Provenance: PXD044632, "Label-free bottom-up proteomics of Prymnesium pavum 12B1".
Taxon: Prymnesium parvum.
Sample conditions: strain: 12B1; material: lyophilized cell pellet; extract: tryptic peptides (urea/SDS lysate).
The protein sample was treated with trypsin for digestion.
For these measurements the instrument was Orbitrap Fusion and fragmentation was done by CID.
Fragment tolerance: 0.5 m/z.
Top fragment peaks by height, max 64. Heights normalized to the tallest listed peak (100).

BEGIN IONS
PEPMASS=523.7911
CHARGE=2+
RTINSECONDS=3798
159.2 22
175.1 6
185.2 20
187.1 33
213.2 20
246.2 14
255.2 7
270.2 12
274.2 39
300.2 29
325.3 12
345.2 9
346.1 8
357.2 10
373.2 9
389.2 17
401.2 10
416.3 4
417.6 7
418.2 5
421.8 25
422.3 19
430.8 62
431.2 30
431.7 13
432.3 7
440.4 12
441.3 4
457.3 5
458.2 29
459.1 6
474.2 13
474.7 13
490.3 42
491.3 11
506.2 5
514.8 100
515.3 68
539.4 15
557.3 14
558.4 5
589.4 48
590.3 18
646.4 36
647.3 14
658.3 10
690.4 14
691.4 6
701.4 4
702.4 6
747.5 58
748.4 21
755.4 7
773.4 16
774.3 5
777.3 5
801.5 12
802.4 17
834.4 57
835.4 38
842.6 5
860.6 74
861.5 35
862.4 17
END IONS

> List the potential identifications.
SVLGTVTDVR, confident, 99%

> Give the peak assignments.
159.2: a2; 175.1: y1; 187.1: b2; 274.2: y2; 300.2: b3; 357.2: b4; 389.2: y3; 430.8: y8++; 440.4: b5-H2O; 441.3: b5-H2O M+1; 458.2: b5; 459.1: b5 M+1; 490.3: y4; 491.3: y4 M+1; 514.8: parent-H2O++; 539.4: b6-H2O; 557.3: b6; 558.4: b6 M+1; 589.4: y5; 590.3: y5 M+1; 658.3: b7; 690.4: y6; 691.4: y6 M+1; 747.5: y7; 748.4: y7 M+1; 755.4: b8-H2O; 773.4: b8; 774.3: b8 M+1; 842.6: y8-H2O; 860.6: y8; 861.5: y8 M+1

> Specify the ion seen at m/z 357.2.
The peak at m/z 357.2 is assigned to b4, which represents the first 4 residues (SVLG), charge 1+.